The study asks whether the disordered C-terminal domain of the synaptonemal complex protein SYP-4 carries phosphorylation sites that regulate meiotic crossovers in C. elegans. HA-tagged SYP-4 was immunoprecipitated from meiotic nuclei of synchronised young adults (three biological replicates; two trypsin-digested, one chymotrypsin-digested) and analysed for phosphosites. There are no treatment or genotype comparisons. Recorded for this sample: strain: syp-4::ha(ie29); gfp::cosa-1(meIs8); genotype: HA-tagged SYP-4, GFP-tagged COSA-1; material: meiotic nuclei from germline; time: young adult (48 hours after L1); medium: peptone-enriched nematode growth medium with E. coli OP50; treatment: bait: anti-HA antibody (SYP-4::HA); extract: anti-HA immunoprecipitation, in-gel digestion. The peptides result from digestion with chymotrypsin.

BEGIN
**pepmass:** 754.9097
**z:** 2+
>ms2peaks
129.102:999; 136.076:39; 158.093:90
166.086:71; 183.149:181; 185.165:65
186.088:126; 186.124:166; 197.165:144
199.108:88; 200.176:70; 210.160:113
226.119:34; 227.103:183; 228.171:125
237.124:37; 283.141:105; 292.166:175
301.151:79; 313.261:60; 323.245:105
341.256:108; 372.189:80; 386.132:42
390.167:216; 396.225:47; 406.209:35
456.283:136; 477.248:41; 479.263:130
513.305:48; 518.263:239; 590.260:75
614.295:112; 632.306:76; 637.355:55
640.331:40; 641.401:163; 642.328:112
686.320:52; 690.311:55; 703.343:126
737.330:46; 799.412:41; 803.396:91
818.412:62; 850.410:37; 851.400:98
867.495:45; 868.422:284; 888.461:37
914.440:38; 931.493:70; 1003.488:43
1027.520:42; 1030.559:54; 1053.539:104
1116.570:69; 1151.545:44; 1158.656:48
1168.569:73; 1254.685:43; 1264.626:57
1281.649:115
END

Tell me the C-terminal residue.
Phenylalanine, symbol F.

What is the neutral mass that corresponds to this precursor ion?
It is 1507.805 Da, since (m/z − 1.00728) × 2 gives that value.

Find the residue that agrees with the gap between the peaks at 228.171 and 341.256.
It works out to 113.085, which fits leucine or isoleucine (L/I) (residue mass 113.084).

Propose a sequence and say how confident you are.
KVIDGKPEYKNAF
P(correct): 99%

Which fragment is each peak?
136.08: imm(Y)
166.09: y1
200.18: a2
210.16: b2-H2O
228.17: b2
237.12: y2
301.15: int(DGK)
313.26: a3
323.25: b3-H2O
341.26: b3
390.17: int(PEY)
406.21: int(YKN)
456.28: b4
477.25: int(YKNA)
479.26: y4
513.31: b5
518.26: y9-H2O²⁺
632.31: int(PEYKN)
641.40: b6
642.33: y5
703.34: int(PEYKNA)
850.41: y7-H2O
851.40: y7-NH3
867.50: b8
868.42: y7
1030.56: b9
1053.54: y9
1151.55: y10-NH3
1158.66: b10
1168.57: y10
1254.69: b11-H2O
1264.63: y11-NH3
1281.65: y11

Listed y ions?
y1, y2, y4, y5, y7, y9, y10 and y11.

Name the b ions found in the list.
b2, b3, b4, b5, b6, b8, b9 and b10.